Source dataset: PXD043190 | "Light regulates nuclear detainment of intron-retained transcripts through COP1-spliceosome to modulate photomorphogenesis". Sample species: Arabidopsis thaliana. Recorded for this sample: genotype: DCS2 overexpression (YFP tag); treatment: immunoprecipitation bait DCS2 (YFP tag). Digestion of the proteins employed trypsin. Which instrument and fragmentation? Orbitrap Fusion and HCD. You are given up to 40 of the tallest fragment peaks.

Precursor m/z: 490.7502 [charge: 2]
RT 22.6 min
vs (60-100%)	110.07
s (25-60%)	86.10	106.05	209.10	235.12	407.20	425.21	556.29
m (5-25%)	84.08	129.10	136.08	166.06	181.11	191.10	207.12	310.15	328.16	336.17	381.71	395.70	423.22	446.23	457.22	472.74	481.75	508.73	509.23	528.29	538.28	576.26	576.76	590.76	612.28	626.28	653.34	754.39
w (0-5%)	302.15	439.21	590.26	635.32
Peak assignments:
- y2, 191.10
- y3, 328.16
- y4, 425.21
- b2, 209.10
- b3, 310.15
- b4, 457.22
- b5, 556.29
- b6, 653.34
- b7^2, 395.70
- b8^2, 446.23
- y4-H2O, 407.20
- y7-H2O, 754.39
- b4-H2O, 439.21
- b5-H2O, 538.28
- b6-H2O, 635.32
- a2, 181.11
- a5, 528.29
- parent-H2O^2, 481.75
- internal PH-CO, 207.12
- internal PH, 235.12
- internal PHT, 336.17
- H immonium, 110.07
Likeliest peptide: HATFVPHTA (very high, 99%)
Elemental formula: C45H65N13O12 | Error: -1.7 ppm | Bond coverage: 7 of 8 | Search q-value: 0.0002 | Neutral mass: 979.486 Da